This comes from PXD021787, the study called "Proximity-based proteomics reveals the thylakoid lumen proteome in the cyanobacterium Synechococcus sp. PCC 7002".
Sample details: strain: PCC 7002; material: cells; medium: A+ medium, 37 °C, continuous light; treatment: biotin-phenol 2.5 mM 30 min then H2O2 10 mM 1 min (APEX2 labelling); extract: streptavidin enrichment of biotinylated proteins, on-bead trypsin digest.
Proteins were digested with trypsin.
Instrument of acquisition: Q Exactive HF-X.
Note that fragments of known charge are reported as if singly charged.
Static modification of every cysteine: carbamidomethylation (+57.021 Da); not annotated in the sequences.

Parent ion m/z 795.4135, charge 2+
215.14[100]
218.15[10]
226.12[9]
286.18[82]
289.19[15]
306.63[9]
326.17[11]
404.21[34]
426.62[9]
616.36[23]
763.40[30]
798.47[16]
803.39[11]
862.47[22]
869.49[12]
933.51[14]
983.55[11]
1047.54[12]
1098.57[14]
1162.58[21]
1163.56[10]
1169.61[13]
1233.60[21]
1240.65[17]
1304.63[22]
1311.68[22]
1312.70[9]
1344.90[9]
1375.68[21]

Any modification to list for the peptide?
Yes, this peptide carries oxidation on M10.

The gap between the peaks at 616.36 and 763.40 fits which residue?
A gap of 147.04 fits methionine (M) with oxidation, residue mass 147.04.

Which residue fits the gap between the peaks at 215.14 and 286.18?
The observed gap, 71.04, agrees with the residue mass of alanine (A), 71.04.

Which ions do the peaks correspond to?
[(215.14, "b2"), (218.15, "y2"), (286.18, "b3"), (289.19, "y3"), (404.21, "y4"), (616.36, "y6"), (763.40, "y7"), (798.47, "y8-CH4SO"), (862.47, "y8"), (933.51, "y9"), (983.55, "y10-CH4SO"), (1047.54, "y10"), (1098.57, "y11-CH4SO"), (1162.58, "y11"), (1169.61, "y12-CH4SO"), (1233.60, "y12"), (1240.65, "y13-CH4SO"), (1304.63, "y13"), (1311.68, "y14-CH4SO"), (1375.68, "y14")]

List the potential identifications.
{"TLAAADNAVM[+15.9949]LVDAAK": "99%"}